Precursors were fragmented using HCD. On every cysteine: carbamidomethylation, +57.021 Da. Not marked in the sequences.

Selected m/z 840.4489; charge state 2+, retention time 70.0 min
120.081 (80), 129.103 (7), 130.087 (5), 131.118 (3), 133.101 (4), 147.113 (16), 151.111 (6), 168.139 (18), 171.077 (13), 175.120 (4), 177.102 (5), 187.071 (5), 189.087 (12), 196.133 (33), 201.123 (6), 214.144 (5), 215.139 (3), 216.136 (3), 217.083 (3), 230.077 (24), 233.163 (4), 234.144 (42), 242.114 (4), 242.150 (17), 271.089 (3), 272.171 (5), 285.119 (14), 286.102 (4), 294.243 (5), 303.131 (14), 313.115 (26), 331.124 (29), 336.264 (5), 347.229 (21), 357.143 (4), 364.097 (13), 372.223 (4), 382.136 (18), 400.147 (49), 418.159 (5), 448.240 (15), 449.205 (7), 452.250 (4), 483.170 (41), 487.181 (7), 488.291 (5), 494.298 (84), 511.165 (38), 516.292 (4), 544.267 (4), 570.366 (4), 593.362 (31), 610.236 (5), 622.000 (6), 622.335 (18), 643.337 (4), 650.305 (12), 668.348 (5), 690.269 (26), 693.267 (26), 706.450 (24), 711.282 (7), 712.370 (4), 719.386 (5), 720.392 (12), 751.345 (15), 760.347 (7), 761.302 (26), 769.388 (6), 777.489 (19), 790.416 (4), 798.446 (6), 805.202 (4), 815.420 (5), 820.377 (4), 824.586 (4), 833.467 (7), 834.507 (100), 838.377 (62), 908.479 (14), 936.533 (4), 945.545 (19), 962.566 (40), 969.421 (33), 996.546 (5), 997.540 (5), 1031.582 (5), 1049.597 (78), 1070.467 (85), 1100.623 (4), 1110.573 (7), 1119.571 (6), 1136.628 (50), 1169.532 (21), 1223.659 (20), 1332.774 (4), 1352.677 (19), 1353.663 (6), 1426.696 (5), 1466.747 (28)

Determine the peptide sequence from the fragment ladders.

Taking the precursor at m/z 840.4489 with its charge of 2+, we get a neutral mass of 1678.883 Da.

The y ions, taken from the C-terminus, build up from water plus a proton (19.018):
y1 147.113: +128.095 = K
y2 234.144: +87.031 = S
y3 347.229: +113.085 = L/I
y4 494.298: +147.069 = F
y5 593.362: +99.064 = V
y6 706.450: +113.088 = L/I
y7 777.489: +71.039 = A
y8 834.507: +57.018 = G
y9 962.566: +128.059 = Q
y10 1049.597: +87.031 = S
y11 1136.628: +87.031 = S
From the last y ion to the whole peptide (MH+): 543.26 = a stretch that the mass alone does not identify

So far the sequence reads <gap 543.26>SSQGALVFLSK, with masses in place of the unread parts. Leu and Ile weigh the same, so both are written L.

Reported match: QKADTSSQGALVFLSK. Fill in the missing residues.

The gap of 543.26 is QKADT, calculated 543.265.
Total: 1678.889 Da calculated, 1678.883 Da from the precursor.

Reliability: firm, 99%
Ion assignments: {"120.081": "Imm-F", "129.103": "y1-H2O", "130.087": "y1-NH3", "147.113": "y1", "216.136": "y2-H2O", "234.144": "y2", "242.150": "int GAL", "285.119": "int SSQ-H2O", "303.131": "int SSQ", "347.229": "y3", "494.298": "y4", "516.292": "y10-H2O²⁺", "544.267": "b5", "593.362": "y5", "668.348": "y13-NH3²⁺", "706.450": "y6", "712.370": "y14²⁺", "777.489": "y7", "834.507": "y8", "945.545": "y9-NH3", "962.566": "y9", "1031.582": "y10-H2O", "1049.597": "y10", "1136.628": "y11"}